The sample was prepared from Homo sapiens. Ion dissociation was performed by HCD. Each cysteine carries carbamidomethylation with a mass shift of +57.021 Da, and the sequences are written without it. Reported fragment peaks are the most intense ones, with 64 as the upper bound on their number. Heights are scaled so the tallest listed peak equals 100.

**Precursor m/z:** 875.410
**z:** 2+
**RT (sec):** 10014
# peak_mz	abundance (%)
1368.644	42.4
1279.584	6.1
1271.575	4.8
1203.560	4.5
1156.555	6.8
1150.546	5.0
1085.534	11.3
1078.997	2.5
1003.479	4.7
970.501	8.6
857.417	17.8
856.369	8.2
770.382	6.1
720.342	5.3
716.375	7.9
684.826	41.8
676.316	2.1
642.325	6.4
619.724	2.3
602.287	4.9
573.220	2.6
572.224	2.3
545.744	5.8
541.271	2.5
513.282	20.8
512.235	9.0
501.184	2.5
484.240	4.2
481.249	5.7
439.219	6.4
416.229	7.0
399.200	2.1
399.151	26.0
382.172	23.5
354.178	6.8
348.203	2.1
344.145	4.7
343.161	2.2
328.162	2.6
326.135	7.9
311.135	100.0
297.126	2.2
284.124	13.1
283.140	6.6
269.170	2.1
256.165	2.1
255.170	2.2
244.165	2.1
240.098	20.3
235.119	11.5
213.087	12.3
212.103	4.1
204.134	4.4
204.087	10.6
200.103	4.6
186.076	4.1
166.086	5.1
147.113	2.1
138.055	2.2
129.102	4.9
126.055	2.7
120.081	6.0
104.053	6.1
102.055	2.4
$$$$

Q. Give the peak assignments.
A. 166.086 (y1 +F), 416.229 (y3 +HL), 513.282 (y4 +P), 642.325 (y5 +E), 770.382 (y6 +Q), 857.417 (y7 +S), 970.501 (y8 +L), 1085.534 (y9 +D), 1156.555 (y10 +A), 1368.644 (y12 +PD), 684.826 (y12^2), 720.342 (y13^2 +A), 240.098 (b2 +[Gln->pyro-Glu]-QQ), 311.135 (b3 +A), 382.172 (b4 +A), 676.316 (y12-NH3^2), 212.103 (a2), 283.140 (a3), 354.178 (a4), 200.103 (internal-QA), 213.087 (internal-PD), 235.119 (internal-PH), 284.124 (internal-APD), 348.203 (internal-PHL), 399.151 (internal-PDAD), 512.235 (internal-PDADL), 102.055 (immonium E), 120.081 (immonium F)

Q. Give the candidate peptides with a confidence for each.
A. [Gln->pyro-Glu]-QQAAPDADLSQEPHLF
Posterior probability: 0.99

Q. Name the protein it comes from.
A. Fanconi anemia group A protein (FANCA, O15360), residues 1440 to 1455.